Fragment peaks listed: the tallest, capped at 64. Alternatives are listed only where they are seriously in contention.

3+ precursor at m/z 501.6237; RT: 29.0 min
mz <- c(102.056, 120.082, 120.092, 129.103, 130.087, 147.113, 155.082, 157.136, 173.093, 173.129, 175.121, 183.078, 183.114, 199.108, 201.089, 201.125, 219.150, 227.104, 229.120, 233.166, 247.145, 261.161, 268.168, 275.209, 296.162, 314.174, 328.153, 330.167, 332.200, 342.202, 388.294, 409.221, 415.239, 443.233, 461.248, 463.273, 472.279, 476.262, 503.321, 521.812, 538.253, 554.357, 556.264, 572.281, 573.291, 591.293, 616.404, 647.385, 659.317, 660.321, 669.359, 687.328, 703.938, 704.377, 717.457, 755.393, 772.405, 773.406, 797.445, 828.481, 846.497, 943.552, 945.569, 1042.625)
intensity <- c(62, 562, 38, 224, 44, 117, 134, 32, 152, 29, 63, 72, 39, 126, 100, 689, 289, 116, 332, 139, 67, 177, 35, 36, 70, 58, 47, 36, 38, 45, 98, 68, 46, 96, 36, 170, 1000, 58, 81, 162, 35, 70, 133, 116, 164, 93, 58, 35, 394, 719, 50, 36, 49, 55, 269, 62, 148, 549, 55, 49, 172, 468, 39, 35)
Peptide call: EALFVPETLDLKK (99%)
Precursor error: +6.7 ppm; Matched intensity: 56%; Bonds covered: 11 of 12; Protein match: Magnesium/cobalt efflux protein (C3Y92_12040, A0A4P6HL95)
Peak assignments: 472.279 is y8^2, 120.082 is Imm-F, 943.552 is y8, 219.150 is internal-FV-CO, 717.457 is y6, 129.103 is y1-H2O, 261.161 is internal-LF, 846.497 is y7, 463.273 is y8-H2O^2, 521.812 is y9^2, 173.093 is a2, 233.166 is internal-LF-CO, 556.264 is internal-PETLD, 199.108 is internal-PE-CO, 147.113 is y1, 227.104 is internal-PE, 201.089 is b2, 388.294 is y3, 443.233 is b4-H2O, 503.321 is y4, 183.078 is b2-H2O, 296.162 is b3-H2O, 247.145 is internal-FV, 102.056 is a1, 616.404 is y5, 314.174 is b3, 828.481 is y7-H2O, 328.153 is internal-PET, 415.239 is y7-NH3^2, 130.087 is y1-NH3, 332.200 is internal-ALF, 461.248 is b4, 275.209 is y2, 330.167 is internal-TLD, 1042.625 is y9
Probable co-eluting peptide: DLLSYAYR, charge 2, m/z 500.76; its peaks: 175.121 is y1, 229.120 is b2, 342.202 is b3, 409.221 is y3, 659.317 is y5, 772.405 is y6

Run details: Recorded for this sample: material: cells; genotype: wild type; treatment: electron donor: ethanol; dose: 20 mM; medium: sulfate basal medium with cobalt and vitamin B12; time: mid-exponential phase. The peptides result from digestion with trypsin. Mass spectrometer Orbitrap Exploris 480, fragmentation HCD.